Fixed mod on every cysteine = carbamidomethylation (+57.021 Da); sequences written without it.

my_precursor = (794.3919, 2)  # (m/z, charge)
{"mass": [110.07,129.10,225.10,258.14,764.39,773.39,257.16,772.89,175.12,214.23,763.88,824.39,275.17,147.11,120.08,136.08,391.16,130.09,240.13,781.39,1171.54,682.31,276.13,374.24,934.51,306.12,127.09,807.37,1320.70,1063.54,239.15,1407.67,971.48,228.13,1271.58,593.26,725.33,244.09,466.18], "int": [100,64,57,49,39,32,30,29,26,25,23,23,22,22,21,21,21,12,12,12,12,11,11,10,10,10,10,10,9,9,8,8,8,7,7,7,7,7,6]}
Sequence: HSEK[+43.0058]EAVFQDVQK (fairly high)
Mods: carbamylation on K4 | Formula: C68H106N20O24 | Monoisotopic mass: 1586.7689 Da | Share of listed intensity explained: 65% | Cleavages seen: 9 of 12 | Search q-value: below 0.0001 | Taxon: Dreissena polymorpha | Precursor neutral mass: 1586.769 Da | Stretches of unproven order: H1-S2, E3-K4, Q9-D10
Fragment annotation: 147.11 (y1 +K) | 275.17 (y2 +Q) | 374.24 (y3 +V) | 764.39 (y6 +FQD) | 934.51 (y8 +AV) | 1063.54 (y9 +E) | 225.10 (b2 +HS) | 725.33 (b6) | 824.39 (b7 +V) | 971.48 (b8 +F) | 129.10 (y1-H2O) | 130.09 (y1-NH3) | 257.16 (y2-H2O) | 258.14 (y2-NH3) | 807.37 (b7-NH3) | 228.13 (VQ internal) | 244.09 (QD internal) | 391.16 (FQD internal) | 110.07 (imm. H) | 120.08 (imm. F)

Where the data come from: The sample was sourced from Dreissena polymorpha. Peptides were generated by digestion with trypsin. Data acquired on Q Exactive HF.